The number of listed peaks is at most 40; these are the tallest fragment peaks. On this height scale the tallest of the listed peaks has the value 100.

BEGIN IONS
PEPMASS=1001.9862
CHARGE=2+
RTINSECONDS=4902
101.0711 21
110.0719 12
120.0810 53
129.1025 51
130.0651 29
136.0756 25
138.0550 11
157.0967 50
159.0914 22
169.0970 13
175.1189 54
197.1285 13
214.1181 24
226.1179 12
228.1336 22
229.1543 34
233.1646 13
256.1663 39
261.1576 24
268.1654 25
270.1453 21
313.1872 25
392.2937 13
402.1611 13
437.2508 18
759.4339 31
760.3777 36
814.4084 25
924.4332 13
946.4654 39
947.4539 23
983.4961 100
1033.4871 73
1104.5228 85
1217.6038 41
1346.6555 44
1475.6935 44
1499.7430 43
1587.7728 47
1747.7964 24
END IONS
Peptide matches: {"[Carbamyl]-LVGSQEELASWGHEYVR": 0.99}
Molecular formula: C88H131N25O29
Calculated monoisotopic mass: 2001.9545 Da
Intensity explained: 55%
Cleavages seen: 12 of 16
From protein: 26S proteasome non-ATPase regulatory subunit 2 (PSMD2, Q13200)
Organism: Homo sapiens
Observed mass: 2001.958 Da
Residues whose order the peaks leave open: S4-Q5, G12-E14, Y15-V16
Peak assignments: y1 = 175.1189, y3 = 437.2508, y6 = 760.3777, y7 = 946.4654, y8 = 1033.4871, y9 = 1104.5228, y10 = 1217.6038, y11 = 1346.6555, y12 = 1475.6935, y15 = 1747.7964, b1 = 157.0967, b2 = 256.1663, b3 = 313.1872, a1 = 129.1025, int GSQE = 402.1611, immonium Q = 101.0711, immonium H = 110.0719, immonium Y = 136.0756, immonium W = 159.0914

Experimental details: This one is from Homo sapiens. Recorded for this sample: material: liver tissue; method: LC-MS/MS, Q Exactive HF. Proteolysis was carried out with trypsin. Fragmented using HCD.